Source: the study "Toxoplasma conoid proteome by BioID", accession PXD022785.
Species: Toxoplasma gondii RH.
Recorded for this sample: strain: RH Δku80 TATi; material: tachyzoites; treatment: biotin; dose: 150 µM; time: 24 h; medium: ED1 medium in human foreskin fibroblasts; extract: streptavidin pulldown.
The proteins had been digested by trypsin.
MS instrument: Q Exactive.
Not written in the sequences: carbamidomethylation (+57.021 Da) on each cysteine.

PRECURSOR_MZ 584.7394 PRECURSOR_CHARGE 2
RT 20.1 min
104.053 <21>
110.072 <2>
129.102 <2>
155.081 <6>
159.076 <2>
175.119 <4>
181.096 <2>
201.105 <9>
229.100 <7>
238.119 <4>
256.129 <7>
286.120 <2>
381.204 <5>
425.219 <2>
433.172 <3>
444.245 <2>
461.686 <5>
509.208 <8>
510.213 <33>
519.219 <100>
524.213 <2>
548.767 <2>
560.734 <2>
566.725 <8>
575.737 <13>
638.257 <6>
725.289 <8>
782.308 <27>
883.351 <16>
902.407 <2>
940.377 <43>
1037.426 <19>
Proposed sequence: MPGTGSESCSR (confidence 99%)
Theoretical neutral mass: 1167.4649 Da
Matched intensity: 91%
Backbone bonds with an ion: 8 of 10
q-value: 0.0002
Neutral mass: 1167.464 Da
Order not fixed by the main ion series: S8-S10
Fragment assignments:
104.053 <21> "imm(M)"
110.072 <2> "none"
129.102 <2> "none"
155.081 <6> "PG internal"
159.076 <2> "GT internal"
175.119 <4> "y1+"
181.096 <2> "none"
201.105 <9> "a2+"
229.100 <7> "b2+"
238.119 <4> "PGT-H2O internal"
256.129 <7> "PGT internal"
286.120 <2> "b3+"
381.204 <5> "none"
425.219 <2> "none"
433.172 <3> "y8-H2O++"
444.245 <2> "none"
461.686 <5> "y9-H2O++"
509.208 <8> "y4+"
510.213 <33> "y10-H2O++"
519.219 <100> "y10++"
524.213 <2> "none"
548.767 <2> "none"
560.734 <2> "none"
566.725 <8> "none"
575.737 <13> "prec-H2O++"
638.257 <6> "y5+"
725.289 <8> "y6+"
782.308 <27> "y7+"
883.351 <16> "y8+"
902.407 <2> "none"
940.377 <43> "y9+"
1037.426 <19> "y10+"